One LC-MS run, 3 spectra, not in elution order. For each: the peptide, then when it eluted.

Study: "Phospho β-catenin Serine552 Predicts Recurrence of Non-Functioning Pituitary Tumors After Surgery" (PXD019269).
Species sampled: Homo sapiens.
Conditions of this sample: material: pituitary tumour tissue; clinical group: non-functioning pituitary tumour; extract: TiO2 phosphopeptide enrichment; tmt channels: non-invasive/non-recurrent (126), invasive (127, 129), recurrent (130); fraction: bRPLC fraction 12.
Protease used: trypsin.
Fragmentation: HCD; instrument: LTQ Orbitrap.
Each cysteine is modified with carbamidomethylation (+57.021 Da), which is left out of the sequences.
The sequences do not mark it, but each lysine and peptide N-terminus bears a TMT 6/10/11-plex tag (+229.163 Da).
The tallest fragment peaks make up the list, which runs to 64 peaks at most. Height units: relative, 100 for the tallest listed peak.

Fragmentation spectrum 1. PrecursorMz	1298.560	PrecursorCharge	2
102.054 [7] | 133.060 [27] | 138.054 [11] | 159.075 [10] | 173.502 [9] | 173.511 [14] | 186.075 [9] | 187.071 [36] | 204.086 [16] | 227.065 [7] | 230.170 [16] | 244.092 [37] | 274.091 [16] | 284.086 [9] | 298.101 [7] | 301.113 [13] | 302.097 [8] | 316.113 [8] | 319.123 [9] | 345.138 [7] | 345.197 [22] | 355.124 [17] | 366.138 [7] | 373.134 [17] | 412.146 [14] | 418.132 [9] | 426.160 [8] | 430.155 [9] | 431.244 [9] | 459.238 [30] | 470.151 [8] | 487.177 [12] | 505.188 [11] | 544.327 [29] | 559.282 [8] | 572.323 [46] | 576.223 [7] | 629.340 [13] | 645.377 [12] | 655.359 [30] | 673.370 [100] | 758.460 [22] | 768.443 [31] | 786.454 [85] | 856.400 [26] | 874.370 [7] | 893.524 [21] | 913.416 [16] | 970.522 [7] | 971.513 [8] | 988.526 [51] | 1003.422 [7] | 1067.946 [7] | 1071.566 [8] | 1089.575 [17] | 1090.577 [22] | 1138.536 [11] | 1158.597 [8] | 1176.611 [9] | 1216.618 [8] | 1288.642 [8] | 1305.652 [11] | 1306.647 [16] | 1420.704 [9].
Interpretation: DNLTLW(ox)TSENQGDEGDAGEGEN
P(correct): 90%
Peak labels: 102.054 E immonium, 133.060 y(1), 159.075 internal EG-CO, 187.071 internal EG, 230.170 cleaved tag, 244.092 y(2)-H2O, 298.101 internal EGE-H2O, 301.113 y(3)-H2O, 302.097 y(3)-NH3, 316.113 internal EGE, 319.123 y(3), 345.197 b(1), 373.134 internal EGDA, 430.155 y(4)-H2O, 431.244 a(2), 459.238 b(2), 487.177 y(5)-H2O, 505.188 y(5), 544.327 a(3), 572.323 b(3), 576.223 y(6), 645.377 a(4), 655.359 b(4)-H2O, 673.370 b(4), 758.460 a(5), 768.443 b(5)-H2O, 786.454 b(5), 970.522 b(6)-H2O, 971.513 b(6)-NH3, 988.526 b(6), 1071.566 b(7)-H2O, 1089.575 b(7), 1090.577 b(7) isotope, 1158.597 b(8)-H2O, 1176.611 b(8), 1305.652 b(9), 1306.647 b(9) isotope
Recorded at 45.9 min

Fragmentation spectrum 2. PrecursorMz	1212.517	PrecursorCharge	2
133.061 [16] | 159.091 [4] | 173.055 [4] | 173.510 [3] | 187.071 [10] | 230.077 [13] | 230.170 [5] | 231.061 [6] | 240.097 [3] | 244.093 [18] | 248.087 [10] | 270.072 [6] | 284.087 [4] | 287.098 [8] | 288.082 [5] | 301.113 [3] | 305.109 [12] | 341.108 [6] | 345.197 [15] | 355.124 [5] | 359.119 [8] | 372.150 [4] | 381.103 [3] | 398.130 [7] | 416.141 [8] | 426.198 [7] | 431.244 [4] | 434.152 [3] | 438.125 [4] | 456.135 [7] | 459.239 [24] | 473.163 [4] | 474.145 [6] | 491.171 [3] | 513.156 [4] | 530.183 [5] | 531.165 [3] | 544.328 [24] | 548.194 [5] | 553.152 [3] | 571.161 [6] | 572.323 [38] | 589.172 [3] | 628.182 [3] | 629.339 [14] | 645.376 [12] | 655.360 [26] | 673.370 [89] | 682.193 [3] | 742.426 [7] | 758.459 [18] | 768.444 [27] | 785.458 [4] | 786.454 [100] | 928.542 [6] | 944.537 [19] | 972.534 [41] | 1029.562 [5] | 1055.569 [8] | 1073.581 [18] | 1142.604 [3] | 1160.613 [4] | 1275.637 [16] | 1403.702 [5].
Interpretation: DNLTLWTSDQQDDDGGEGN(deam)N
P(correct): 95%
Runners-up: DNLTLWTSDQQDDDGGEGNN(deam) (5%)
Positional isomers that this scan does not fully resolve.
Peak labels, taking the likeliest candidate: 133.061 y(1), 159.091 W immonium, 173.055 internal DG, 187.071 internal GE, 230.077 y(2)-H2O, 230.170 cleaved tag, 231.061 y(2)-NH3, 244.093 internal DQ, 248.087 y(2), 287.098 y(3)-H2O, 288.082 y(3)-NH3, 301.113 internal GGEG, 305.109 y(3), 345.197 b(1), 359.119 internal QDD, 372.150 internal DQQ, 416.141 y(4)-H2O, 431.244 a(2), 434.152 y(4), 459.239 b(2), 473.163 y(5)-H2O, 474.145 y(5)-NH3, 491.171 y(5), 530.183 y(6)-H2O, 531.165 y(6)-NH3, 544.328 a(3), 548.194 y(6), 572.323 b(3), 645.376 a(4), 655.360 b(4)-H2O, 673.370 b(4), 758.459 a(5), 768.444 b(5)-H2O, 786.454 b(5), 944.537 a(6), 972.534 b(6), 1055.569 b(7)-H2O, 1073.581 b(7), 1142.604 b(8)-H2O, 1160.613 b(8), 1275.637 b(9), 1403.702 b(10)
Recorded at 52.1 min

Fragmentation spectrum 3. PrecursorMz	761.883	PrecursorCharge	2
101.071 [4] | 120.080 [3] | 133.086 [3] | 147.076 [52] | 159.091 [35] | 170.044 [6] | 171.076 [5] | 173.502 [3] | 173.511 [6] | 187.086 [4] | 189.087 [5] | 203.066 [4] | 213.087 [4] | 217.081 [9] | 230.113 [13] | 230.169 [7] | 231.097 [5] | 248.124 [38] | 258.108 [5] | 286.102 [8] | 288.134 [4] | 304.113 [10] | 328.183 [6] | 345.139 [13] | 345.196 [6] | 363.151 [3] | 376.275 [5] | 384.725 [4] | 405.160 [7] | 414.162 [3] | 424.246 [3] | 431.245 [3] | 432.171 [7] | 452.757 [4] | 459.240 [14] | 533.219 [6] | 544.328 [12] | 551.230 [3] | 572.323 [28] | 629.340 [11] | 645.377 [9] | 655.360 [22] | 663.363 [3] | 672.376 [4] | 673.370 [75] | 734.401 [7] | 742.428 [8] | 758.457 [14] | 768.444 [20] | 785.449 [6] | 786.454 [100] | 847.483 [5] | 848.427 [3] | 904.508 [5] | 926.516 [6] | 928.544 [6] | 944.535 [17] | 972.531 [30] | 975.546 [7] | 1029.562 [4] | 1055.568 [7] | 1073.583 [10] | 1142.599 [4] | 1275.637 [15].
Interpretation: DNLTLWTSDTQ
P(correct): 99%
Peak labels: 101.071 Q immonium, 147.076 y(1), 159.091 W immonium, 171.076 internal TS-H2O, 189.087 internal TS, 203.066 internal SD, 217.081 internal DT, 230.113 y(2)-H2O, 230.169 cleaved tag, 231.097 y(2)-NH3, 248.124 y(2), 286.102 internal TSD-H2O, 288.134 internal WT, 304.113 internal TSD, 345.139 y(3)-H2O, 345.196 b(1), 363.151 y(3), 405.160 internal TSDT, 431.245 a(2), 432.171 y(4)-H2O, 459.240 b(2), 533.219 y(5)-H2O, 544.328 a(3), 551.230 y(5), 572.323 b(3), 645.377 a(4), 655.360 b(4)-H2O, 673.370 b(4), 758.457 a(5), 768.444 b(5)-H2O, 786.454 b(5), 944.535 a(6), 972.531 b(6), 1055.568 b(7)-H2O, 1073.583 b(7), 1142.599 b(8)-H2O, 1275.637 b(9)
Recorded at 55.3 min